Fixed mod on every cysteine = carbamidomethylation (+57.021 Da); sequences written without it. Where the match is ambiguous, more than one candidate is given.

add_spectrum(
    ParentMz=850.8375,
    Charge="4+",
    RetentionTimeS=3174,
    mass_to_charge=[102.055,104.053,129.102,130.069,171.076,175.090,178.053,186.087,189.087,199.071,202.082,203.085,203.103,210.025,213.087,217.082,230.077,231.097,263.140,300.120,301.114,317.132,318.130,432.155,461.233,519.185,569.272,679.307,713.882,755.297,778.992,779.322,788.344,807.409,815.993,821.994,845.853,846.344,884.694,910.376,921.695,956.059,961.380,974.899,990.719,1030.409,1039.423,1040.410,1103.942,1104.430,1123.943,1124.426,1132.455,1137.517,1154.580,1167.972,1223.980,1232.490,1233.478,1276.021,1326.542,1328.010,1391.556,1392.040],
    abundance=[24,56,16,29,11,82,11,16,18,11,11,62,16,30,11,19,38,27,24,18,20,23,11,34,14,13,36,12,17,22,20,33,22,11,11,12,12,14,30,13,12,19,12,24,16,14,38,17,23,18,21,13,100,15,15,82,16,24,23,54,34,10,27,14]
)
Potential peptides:
#1 MANDSTETSEAGEEEEDHEGDSENKERMPF, very strong, 99%
Modifications: none
Theoretical neutral mass: 3399.3263 Da
Precursor mass error: -1.6 ppm
Intensity explained: 80%
Bonds covered: 19 of 29
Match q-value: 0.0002
Observed mass: 3399.321 Da
Residues the ladder does not order: M1-A2, T6-E7, H18-D21, S22-E23, K25-M28, P29-F30
Identified fragments: imm(E) at 102.055; imm(M) at 104.053; internal ST-H2O at 171.076; a2+ at 175.090; internal AN at 186.087; internal ST at 189.087; internal SE-H2O at 199.071; internal ND-CO at 202.082; b2+ at 203.085; internal TE-CO at 203.103; internal TE-H2O at 213.087; internal SE at 217.082; internal ND at 230.077; internal TE at 231.097; y2+ at 263.140; internal STE-H2O at 300.120; internal AND at 301.114; b3+ at 317.132; internal STE at 318.130; b4+ at 432.155; y7++ at 461.233; b5+ at 519.185; y9++ at 569.272; y19+++ at 755.297; y20+++ at 778.992; y20+++ 13C at 779.322; y13++ at 788.344; y6+ at 807.409; y21+++ at 821.994; y14++ at 845.853; parent-H2O++++ at 846.344; y23+++ at 884.694; y15++ at 910.376; y25+++ at 961.380; y16++ at 974.899; y17-H2O++ at 1030.409; y17++ at 1039.423; y18++ at 1103.942; y19-NH3++ at 1123.943; y19++ at 1132.455; y9+ at 1137.517; y20++ at 1167.972; y21-NH3++ at 1223.980; y21++ at 1232.490; y22++ at 1276.021; y23++ at 1326.542

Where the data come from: In terms of species, the sample is from Homo sapiens. Conditions of this sample: material: prefrontal cortex, sarkosyl-insoluble filament extract; clinical group: FTLD-TDP type C; extract: sarkosyl-insoluble, chymotrypsin digest; fraction: 1. Enzyme: chymotrypsin. For these measurements the instrument was Q Exactive Plus and fragmentation was done by HCD.